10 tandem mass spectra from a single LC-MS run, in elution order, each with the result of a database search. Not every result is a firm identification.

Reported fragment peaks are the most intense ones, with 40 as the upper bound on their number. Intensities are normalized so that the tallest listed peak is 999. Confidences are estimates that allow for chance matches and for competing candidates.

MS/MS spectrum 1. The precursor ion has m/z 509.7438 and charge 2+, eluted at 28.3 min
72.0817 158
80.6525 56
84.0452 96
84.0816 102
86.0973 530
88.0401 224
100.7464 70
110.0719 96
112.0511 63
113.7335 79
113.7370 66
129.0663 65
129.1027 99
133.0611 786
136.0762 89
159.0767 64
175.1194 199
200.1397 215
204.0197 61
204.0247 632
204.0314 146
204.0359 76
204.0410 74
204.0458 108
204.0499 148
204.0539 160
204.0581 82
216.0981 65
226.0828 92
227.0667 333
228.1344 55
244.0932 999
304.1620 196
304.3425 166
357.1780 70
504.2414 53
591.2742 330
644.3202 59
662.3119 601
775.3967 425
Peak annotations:
- y1, 175.1194
- y2, 304.1620
- y4, 504.2414
- y5, 591.2742
- y6, 662.3119
- y7, 775.3967
- b2, 244.0932
- b3, 357.1780
- b2-H2O, 226.0828
- b2-NH3, 227.0667
- a1, 88.0401
- a2, 216.0981
- int. AS, 159.0767
- imm. E-H2O, 84.0452
- imm. L/I, 86.0973
Candidates:
1. DQLASAEER, very high
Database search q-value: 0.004

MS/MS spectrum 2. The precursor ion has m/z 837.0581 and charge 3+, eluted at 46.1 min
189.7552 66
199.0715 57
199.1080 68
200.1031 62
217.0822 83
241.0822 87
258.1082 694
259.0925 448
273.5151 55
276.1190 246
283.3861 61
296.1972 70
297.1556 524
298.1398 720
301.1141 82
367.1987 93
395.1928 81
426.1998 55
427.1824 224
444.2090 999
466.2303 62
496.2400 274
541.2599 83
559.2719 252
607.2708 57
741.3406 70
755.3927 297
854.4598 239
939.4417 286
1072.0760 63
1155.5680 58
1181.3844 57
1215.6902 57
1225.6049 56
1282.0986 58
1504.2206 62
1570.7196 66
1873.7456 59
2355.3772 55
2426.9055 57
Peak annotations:
- y2, 276.1190
- y4, 444.2090
- y7, 741.3406
- y9, 939.4417
- b5, 559.2719
- b7, 755.3927
- b8, 854.4598
- b12, 1225.6049
- b15, 1570.7196
- y2-H2O, 258.1082
- y2-NH3, 259.0925
- y4-H2O, 426.1998
- y4-NH3, 427.1824
- b5-H2O, 541.2599
- int. SE-H2O, 199.0715
- int. TP, 199.1080
- int. AQ, 200.1031
- int. SE, 217.0822
- int. PVV, 296.1972
- int. PAQ, 297.1556
- int. PAE, 298.1398
- int. NGE, 301.1141
- int. PTPA, 367.1987
- int. PAEP, 395.1928
- int. PAEPA, 466.2303
- int. PTPAE, 496.2400
Candidates:
1. KEAETPVVNGEASEEPTPAEPAQE, high
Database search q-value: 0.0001

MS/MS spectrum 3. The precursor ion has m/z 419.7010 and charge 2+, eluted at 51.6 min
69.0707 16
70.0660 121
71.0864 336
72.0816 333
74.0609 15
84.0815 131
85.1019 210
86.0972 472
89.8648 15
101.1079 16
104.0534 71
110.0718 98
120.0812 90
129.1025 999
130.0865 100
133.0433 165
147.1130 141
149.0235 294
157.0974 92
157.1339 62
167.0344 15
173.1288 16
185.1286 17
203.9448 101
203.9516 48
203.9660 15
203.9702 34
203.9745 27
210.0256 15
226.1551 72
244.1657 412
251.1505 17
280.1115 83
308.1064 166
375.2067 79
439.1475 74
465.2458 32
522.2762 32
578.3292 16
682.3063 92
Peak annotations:
- y1, 147.1130
- y2, 244.1657
- y3, 375.2067
- y4, 522.2762
- y5, 682.3063
- b2, 157.0974
- y1-NH3, 130.0865
- y2-H2O, 226.1551
- a2, 129.1025
- int. C[Carbamidomethyl]F-CO, 280.1115
- int. C[Carbamidomethyl]F, 308.1064
- int. C[Carbamidomethyl]FM, 439.1475
- imm. P, 70.0660
- imm. V, 72.0816
- imm. K-NH3, 84.0815
- imm. K, 101.1079
- imm. M, 104.0534
- imm. F, 120.0812
- imm. C(cam), 133.0433
Candidates:
1. GVC[Carbamidomethyl]FMPK, very high
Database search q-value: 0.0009

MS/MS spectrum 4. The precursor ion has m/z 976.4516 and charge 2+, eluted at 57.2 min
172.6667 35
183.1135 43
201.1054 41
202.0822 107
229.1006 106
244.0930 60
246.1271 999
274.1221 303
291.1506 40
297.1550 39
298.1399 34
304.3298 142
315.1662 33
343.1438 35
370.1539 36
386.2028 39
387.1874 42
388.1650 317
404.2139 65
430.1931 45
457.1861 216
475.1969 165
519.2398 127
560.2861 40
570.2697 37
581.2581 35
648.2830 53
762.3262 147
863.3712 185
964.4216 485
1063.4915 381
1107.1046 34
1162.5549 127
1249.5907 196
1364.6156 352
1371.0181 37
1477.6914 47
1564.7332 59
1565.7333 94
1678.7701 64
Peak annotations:
- y3, 404.2139
- y4, 519.2398
- y5, 648.2830
- y6, 762.3262
- y7, 863.3712
- y8, 964.4216
- y9, 1063.4915
- y10, 1162.5549
- y11, 1249.5907
- y12, 1364.6156
- y13, 1477.6914
- y14, 1564.7332
- y15, 1678.7701
- b2, 274.1221
- b3, 388.1650
- b4, 475.1969
- y3-H2O, 386.2028
- y3-NH3, 387.1874
- b3-H2O, 370.1539
- b4-H2O, 457.1861
- b5-H2O, 570.2697
- a2, 246.1271
- int. NS, 202.0822
- int. NE, 244.0930
- int. INS-H2O, 297.1550
- int. INS, 315.1662
- int. NSLD, 430.1931
- y14 13C, 1565.7333
Candidates:
1. C[Carbamidomethyl]INSLDSVVTTNEDQEK, very high
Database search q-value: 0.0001

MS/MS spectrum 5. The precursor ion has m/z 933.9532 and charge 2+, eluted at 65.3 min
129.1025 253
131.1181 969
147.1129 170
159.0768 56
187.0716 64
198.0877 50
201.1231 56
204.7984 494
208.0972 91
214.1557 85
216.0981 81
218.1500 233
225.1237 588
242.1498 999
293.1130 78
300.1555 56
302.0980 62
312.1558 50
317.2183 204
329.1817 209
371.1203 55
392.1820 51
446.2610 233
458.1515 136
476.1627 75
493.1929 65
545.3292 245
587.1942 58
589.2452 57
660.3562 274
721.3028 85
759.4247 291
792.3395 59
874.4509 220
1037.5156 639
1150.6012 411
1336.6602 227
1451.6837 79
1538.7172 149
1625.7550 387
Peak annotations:
- y1, 147.1129
- y2, 218.1500
- y3, 317.2183
- y4, 446.2610
- y5, 545.3292
- y6, 660.3562
- y7, 759.4247
- y8, 874.4509
- y9, 1037.5156
- y10, 1150.6012
- y12, 1336.6602
- y13, 1451.6837
- y14, 1538.7172
- y15, 1625.7550
- b2, 242.1498
- b3, 329.1817
- y1-H2O, 129.1025
- y2-NH3, 201.1231
- b2-NH3, 225.1237
- b3-NH3, 312.1558
- a2, 214.1557
- int. GE-CO, 159.0768
- int. GE, 187.0716
- int. QS-H2O, 198.0877
- int. QS, 216.0981
- int. GEI, 300.1555
- int. DGE, 302.0980
- int. IYD, 392.1820
- int. YDVD, 493.1929
Candidates:
1. LQSSDGEIYDVDVEVAK, very high
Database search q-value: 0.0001

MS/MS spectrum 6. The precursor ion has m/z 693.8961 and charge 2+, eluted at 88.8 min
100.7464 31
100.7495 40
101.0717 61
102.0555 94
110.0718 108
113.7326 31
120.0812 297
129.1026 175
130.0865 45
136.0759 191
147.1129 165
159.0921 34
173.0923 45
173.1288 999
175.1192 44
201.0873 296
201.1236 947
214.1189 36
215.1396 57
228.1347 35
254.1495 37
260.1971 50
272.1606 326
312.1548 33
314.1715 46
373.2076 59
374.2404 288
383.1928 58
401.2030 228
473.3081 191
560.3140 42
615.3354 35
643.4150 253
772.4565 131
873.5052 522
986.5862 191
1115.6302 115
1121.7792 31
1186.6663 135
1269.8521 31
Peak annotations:
- y1, 147.1129
- y2, 260.1971
- y3, 374.2404
- y4, 473.3081
- y6, 643.4150
- y7, 772.4565
- y8, 873.5052
- y9, 986.5862
- y10, 1115.6302
- y11, 1186.6663
- b2, 201.1236
- b3, 272.1606
- b4, 401.2030
- b6, 615.3354
- y1-H2O, 129.1026
- y1-NH3, 130.0865
- b3-H2O, 254.1495
- b4-H2O, 383.1928
- a2, 173.1288
- a4, 373.2076
- int. AE-CO, 173.0923
- int. AE, 201.0873
- int. VN, 214.1189
- int. IT, 215.1396
- int. NL, 228.1347
- int. LAE, 314.1715
- imm. E, 102.0555
Candidates:
1. SLAEITEGLVNLK, very high
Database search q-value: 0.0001

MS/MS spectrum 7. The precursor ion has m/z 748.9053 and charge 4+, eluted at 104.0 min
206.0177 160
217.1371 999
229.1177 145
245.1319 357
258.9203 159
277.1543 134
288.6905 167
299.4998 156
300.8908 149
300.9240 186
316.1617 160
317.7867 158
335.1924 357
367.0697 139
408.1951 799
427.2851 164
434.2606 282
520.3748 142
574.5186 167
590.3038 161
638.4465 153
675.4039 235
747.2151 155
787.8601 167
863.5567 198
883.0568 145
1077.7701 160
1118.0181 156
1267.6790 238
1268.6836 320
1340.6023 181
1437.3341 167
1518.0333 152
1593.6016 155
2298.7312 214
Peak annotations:
- y3, 335.1924
- y4, 434.2606
- y6, 675.4039
- b2, 245.1319
- b3, 408.1951
- b11-NH3, 1267.6790
- a2, 217.1371
- int. LD, 229.1177
- int. IY, 277.1543
- b11-NH3 13C, 1268.6836
Candidates:
1. MIYLPVNRPISAGFLDVTAQMQLVTSK, low

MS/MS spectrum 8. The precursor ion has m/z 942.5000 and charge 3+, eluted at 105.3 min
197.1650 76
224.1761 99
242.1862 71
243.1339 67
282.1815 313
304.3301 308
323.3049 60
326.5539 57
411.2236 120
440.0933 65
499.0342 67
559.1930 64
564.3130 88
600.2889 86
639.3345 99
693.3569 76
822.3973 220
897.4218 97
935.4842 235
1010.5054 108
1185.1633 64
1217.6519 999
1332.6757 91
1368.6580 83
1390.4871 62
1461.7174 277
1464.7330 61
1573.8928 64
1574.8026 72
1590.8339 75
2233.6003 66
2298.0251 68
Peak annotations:
- y4, 564.3130
- y5, 693.3569
- y6, 822.3973
- y7, 935.4842
- y10, 1217.6519
- y11, 1332.6757
- y12, 1461.7174
- y13, 1574.8026
- b2, 242.1862
- b2-H2O, 224.1761
- b14-H2O, 1590.8339
- int. LE, 243.1339
- int. LPA, 282.1815
- int. PALE, 411.2236
- int. PALELD, 639.3345
Candidates:
1. KLPALELDEELIEDPGKIEEFLER, high
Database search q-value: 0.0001

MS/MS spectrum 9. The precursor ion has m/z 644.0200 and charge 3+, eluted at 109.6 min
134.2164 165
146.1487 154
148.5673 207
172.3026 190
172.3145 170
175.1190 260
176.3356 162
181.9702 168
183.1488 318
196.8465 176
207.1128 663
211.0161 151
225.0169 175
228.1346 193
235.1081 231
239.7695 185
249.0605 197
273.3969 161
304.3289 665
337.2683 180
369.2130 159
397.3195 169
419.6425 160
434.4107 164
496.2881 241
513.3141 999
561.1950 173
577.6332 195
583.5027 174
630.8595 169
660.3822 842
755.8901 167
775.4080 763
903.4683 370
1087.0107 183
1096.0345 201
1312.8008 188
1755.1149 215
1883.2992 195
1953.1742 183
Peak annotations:
- y1, 175.1190
- y4, 513.3141
- y5, 660.3822
- y6, 775.4080
- y7, 903.4683
- b2, 235.1081
- y4-NH3, 496.2881
- a2, 207.1128
- int. IN, 228.1346
Candidates:
1. SFINLEPILQDFPLQR, high
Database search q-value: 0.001

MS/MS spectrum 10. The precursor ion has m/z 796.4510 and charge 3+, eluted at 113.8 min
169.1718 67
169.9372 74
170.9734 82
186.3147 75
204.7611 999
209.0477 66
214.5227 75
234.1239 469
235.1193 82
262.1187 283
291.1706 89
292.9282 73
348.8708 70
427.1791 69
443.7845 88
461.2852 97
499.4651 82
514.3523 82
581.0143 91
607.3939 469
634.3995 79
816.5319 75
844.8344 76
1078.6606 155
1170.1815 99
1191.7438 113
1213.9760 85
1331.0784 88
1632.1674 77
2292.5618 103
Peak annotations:
- y5, 607.3939
- y10, 1078.6606
- y11, 1191.7438
- b2, 262.1187
- y7-NH3, 816.5319
- a2, 234.1239
- int. LIPH, 461.2852
Candidates:
1. NFATNTLGTYILTSGLIPHLLK, low

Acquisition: Digested with trypsin. Note that the instrument was Q Exactive.